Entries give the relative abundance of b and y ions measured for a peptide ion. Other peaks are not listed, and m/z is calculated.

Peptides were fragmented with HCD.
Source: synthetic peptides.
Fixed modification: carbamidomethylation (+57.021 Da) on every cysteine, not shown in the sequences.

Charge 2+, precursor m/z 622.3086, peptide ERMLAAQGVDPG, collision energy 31
173.092 / 100 y2
286.151 / 2 b2
288.119 / 36 y3
400.708 / 1 b7++
417.191 / 1 b3
429.219 / 6 b8++
530.276 / 5 b4
601.313 / 9 b5
672.350 / 11 b6
800.408 / 15 b7
857.430 / 14 b8
956.498 / 27 b9
1071.525 / 83 b10

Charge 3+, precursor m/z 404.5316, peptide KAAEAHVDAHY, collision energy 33
182.081 / 91 y1
319.140 / 85 y2
371.169 / 65 y6++
390.177 / 68 y3
406.688 / 75 y7++
411.709 / 35 b8++
471.256 / 30 b5
505.204 / 64 y4
506.728 / 52 y9++
542.246 / 78 y10++
604.273 / 100 y5
608.315 / 41 b6
741.331 / 54 y6
941.411 / 26 y8

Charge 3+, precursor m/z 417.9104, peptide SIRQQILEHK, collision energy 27
147.113 / 8 y1
201.123 / 8 b2
243.145 / 3 b4++
263.653 / 5 y4++
284.172 / 24 y2
307.174 / 12 b5++
320.195 / 2 y5++
357.224 / 4 b3
363.716 / 3 b6++
413.214 / 15 y3
485.283 / 10 b4
526.298 / 100 y4
582.846 / 7 y9++
613.342 / 42 b5
639.382 / 13 y5
726.426 / 7 b6
968.552 / 2 b8

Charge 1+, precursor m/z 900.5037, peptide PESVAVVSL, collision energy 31
227.103 / 45 b2
314.135 / 61 b3
413.203 / 28 b4
484.240 / 100 b5
583.309 / 93 b6
682.377 / 15 b7

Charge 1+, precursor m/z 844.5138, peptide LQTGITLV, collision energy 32
231.170 / 12 y2
242.150 / 100 b2
332.218 / 14 y3
343.198 / 33 b3
400.219 / 73 b4
513.303 / 29 b5
603.371 / 10 y6
614.351 / 27 b6
727.435 / 10 b7

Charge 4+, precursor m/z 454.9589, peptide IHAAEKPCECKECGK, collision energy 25
251.150 / 24 b2
322.187 / 3 b3
364.165 / 2 y3
389.825 / 8 y9+++
391.170 / 9 y6++
393.224 / 1 b4
442.209 / 1 b11+++
454.226 / 3 b8++
493.208 / 4 y4
499.216 / 10 y12+++
518.748 / 4 b9++
522.267 / 4 b5
522.895 / 100 y13+++
535.707 / 1 y8++
568.581 / 27 y14+++
584.233 / 16 y9++
648.281 / 3 y10++
712.802 / 5 y11++
748.321 / 2 y12++

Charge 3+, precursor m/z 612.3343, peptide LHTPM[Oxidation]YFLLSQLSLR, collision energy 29
175.119 / 7 y1
251.150 / 7 b2
288.203 / 6 y2
298.647 / 6 b5++
308.692 / 1 y5++
352.198 / 8 b3
375.235 / 29 y3
380.178 / 9 b6++
408.751 / 4 y7++
453.713 / 26 b7++
488.319 / 35 y4
510.255 / 12 b8++
566.797 / 3 b9++
596.286 / 17 b5
610.313 / 2 b10++
616.378 / 28 y5
703.410 / 100 y6
759.349 / 25 b6
816.494 / 61 y7
906.418 / 28 b7
929.578 / 28 y8
1019.502 / 30 b8
1076.646 / 3 y9
1132.586 / 4 b9

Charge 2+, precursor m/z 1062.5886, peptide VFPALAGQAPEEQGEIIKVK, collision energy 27
246.181 / 4 y2
247.144 / 5 b2
344.197 / 4 b3
374.276 / 9 y3
415.234 / 9 b4
487.360 / 5 y4
528.318 / 13 b5
599.355 / 19 b6
600.444 / 3 y5
656.377 / 5 b7
763.415 / 4 y14++
784.435 / 11 b8
786.508 / 3 y7
798.933 / 6 y15++
855.472 / 32 b9
890.994 / 1 y17++
914.567 / 3 y8
939.520 / 100 y18++
989.536 / 3 b19++
1013.054 / 6 y19++
1043.609 / 3 y9
1172.652 / 2 y10
1210.610 / 1 b12
1269.705 / 48 y11
1338.669 / 1 b13
1340.742 / 20 y12
1468.801 / 5 y13
1525.822 / 23 y14
1596.859 / 14 y15
1637.817 / 1 b16
1709.943 / 3 y16
1780.980 / 1 y17
1878.033 / 2 y18
1878.996 / 2 b18

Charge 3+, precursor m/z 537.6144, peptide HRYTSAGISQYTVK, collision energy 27
147.113 / 13 y1
246.181 / 7 y2
279.643 / 5 b4++
294.167 / 3 b2
323.159 / 12 b5++
347.229 / 7 y3
358.677 / 23 b6++
363.195 / 11 y6++
387.188 / 54 b7++
419.737 / 5 y7++
443.730 / 34 b8++
448.248 / 2 y8++
483.766 / 2 y9++
487.246 / 15 b9++
510.292 / 16 y4
551.275 / 12 b10++
558.278 / 3 b4
632.807 / 7 b11++
638.351 / 12 y5
645.310 / 8 b5
683.331 / 8 b12++
716.347 / 14 b6
725.383 / 100 y6
732.865 / 3 b13++
737.388 / 4 y13++
773.369 / 59 b7
838.467 / 8 y7
886.453 / 11 b8
895.488 / 22 y8
966.525 / 4 y9
973.485 / 1 b9
1053.557 / 2 y10
1101.544 / 1 b10

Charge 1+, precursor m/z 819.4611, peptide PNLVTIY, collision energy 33
212.103 / 55 b2
295.165 / 2 y2
325.187 / 100 b3
424.255 / 25 b4
525.303 / 14 b5
638.387 / 4 b6

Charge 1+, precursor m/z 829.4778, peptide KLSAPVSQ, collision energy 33
147.076 / 5 y1
234.108 / 47 y2
242.186 / 3 b2
329.218 / 5 b3
333.177 / 4 y3
400.255 / 27 b4
430.230 / 100 y4
497.308 / 3 b5
501.267 / 18 y5
588.299 / 3 y6
596.377 / 17 b6
683.409 / 13 b7

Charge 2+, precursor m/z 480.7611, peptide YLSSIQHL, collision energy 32
132.102 / 8 y1
269.161 / 93 y2
277.155 / 25 b2
364.187 / 4 b3
397.219 / 16 y3
510.303 / 7 y4
597.336 / 17 y5
684.367 / 100 y6
797.452 / 17 y7
829.420 / 3 b7

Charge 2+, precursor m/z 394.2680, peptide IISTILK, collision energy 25
147.113 / 4 y1
227.175 / 14 b2
260.197 / 10 y2
373.281 / 3 y3
415.255 / 5 b4
474.329 / 3 y4
561.361 / 100 y5
674.445 / 37 y6

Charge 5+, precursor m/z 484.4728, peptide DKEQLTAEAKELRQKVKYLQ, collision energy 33
147.076 / 80 y1
244.129 / 20 b2
251.119 / 5 b4++
260.160 / 17 y2
358.185 / 8 b6++
373.172 / 20 b3
392.580 / 2 y9+++
423.224 / 3 y3
478.293 / 5 y11+++
501.230 / 58 b4
501.972 / 23 y12+++
544.986 / 15 y13+++
551.319 / 7 y4
568.665 / 82 y14+++
588.367 / 17 y9++
602.348 / 100 y15+++
614.314 / 8 b5
640.042 / 10 y16+++
650.387 / 4 y5
652.888 / 17 y10++
666.044 / 4 b17+++
716.935 / 16 y11++
720.399 / 2 b18+++
752.454 / 28 y12++
816.975 / 23 y13++
852.494 / 5 y14++